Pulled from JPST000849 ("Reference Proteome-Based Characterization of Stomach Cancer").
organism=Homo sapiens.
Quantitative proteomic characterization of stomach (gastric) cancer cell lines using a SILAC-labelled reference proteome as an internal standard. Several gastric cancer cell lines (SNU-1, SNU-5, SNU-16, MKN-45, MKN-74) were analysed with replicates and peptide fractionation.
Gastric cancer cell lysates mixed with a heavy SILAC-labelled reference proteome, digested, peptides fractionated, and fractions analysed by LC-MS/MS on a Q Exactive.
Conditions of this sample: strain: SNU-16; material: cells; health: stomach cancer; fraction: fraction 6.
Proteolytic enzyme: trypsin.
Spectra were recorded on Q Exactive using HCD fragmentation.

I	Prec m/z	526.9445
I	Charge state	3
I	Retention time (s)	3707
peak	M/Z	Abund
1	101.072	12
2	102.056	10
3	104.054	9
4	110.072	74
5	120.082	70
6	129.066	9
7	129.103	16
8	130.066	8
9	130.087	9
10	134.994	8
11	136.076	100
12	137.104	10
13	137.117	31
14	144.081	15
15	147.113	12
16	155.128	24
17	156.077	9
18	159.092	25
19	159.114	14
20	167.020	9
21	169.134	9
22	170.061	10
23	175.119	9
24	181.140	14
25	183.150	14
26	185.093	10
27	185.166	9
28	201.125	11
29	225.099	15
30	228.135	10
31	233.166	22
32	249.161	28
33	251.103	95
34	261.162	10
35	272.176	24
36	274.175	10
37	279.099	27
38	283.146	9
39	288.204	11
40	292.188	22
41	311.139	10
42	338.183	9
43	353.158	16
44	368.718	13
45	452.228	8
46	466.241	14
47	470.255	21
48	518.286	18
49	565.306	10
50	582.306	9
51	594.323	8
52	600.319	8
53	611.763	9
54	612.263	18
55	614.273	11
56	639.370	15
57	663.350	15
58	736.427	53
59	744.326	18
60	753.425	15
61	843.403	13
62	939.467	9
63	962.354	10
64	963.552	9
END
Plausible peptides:
1) DYLSHQVPISFHK(+8.01), probability 0.99
Modified residues: a heavy SILAC label on K13
Molecular formula: C67[13C]6H107N17[15N]2O20
Monoisotopic mass: 1577.8082 Da
Mass error: +2.2 ppm
Explained intensity: 58%
Backbone bonds with an ion: 8 of 12
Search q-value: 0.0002
Protein match: Beta-1,3-glucosyltransferase (B3GLCT, Q6Y288)
Position in protein: 452-464
Organism: Homo sapiens
Precursor neutral mass: 1577.812 Da
Order not fixed by the main ion series: D1-Y2, S4-H5, I9-F11
Assigned peaks: Q immonium 101.072, H immonium 110.072, F immonium 120.082, Y immonium 136.076, y1-H2O 137.117, y1 155.128, int LS 201.125, int SH 225.099, int QV 228.135, a2 251.103, y2-H2O 274.175, b2 279.099, y2 292.188, int LSH 338.183, int SHQ 353.158, y6²⁺ 368.718, int SHQV 452.228, int LSHQ 466.241, int PISFH 582.306, y10²⁺ 594.323, y5 639.370, y6 736.427, b6 744.326, b7 843.403, y8 963.552